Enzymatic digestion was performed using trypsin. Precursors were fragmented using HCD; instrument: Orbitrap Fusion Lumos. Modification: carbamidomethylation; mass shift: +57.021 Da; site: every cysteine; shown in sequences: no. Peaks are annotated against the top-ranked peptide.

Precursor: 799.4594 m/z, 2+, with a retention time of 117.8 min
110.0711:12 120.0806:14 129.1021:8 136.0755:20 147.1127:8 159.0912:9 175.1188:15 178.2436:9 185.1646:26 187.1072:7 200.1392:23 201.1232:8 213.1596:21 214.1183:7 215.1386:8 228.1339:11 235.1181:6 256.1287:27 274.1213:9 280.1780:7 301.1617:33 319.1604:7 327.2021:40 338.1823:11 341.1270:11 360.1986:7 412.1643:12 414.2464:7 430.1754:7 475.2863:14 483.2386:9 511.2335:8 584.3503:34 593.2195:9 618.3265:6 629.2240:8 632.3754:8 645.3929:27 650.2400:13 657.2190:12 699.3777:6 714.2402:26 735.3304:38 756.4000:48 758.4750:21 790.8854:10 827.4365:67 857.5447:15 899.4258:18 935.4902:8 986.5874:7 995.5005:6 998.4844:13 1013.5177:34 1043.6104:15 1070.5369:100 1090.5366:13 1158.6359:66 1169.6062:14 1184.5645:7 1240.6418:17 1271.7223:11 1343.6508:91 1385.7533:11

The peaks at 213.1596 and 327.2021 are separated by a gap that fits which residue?
Subtraction gives 114.0425, which matches the residue mass of asparagine (N) (114.0429).

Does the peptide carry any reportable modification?
No.

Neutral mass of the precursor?
1596.904 Da, i.e. (m/z − 1.00728) × 2.

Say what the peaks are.
  147.1127 y_1
  475.2863 y_4
  645.3929 y_6
  758.4750 y_7
  857.5447 y_8
  986.5874 y_9
  1043.6104 y_10
  1158.6359 y_11
  1271.7223 y_12
  1385.7533 y_13
  213.1596 b_2
  327.2021 b_3
  129.1021 y_1-H2O
  185.1646 a_2

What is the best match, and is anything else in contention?
LVNLDGEVIGINTLK
Estimated confidence: 0.99
Not ruled out: n/a

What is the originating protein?
Serine protease HTRA3 (HTRA3, P83110), residues 309 to 323; number of other genes with the same peptide: 1.

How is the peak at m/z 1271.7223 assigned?
The identity of the m/z 1271.7223 peak is y_12: the last 12 residues (LDGEVIGINTLK), charge 1+.

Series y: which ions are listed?
y1, y4, y6, y7, y8, y9, y10, y11, y12 and y13.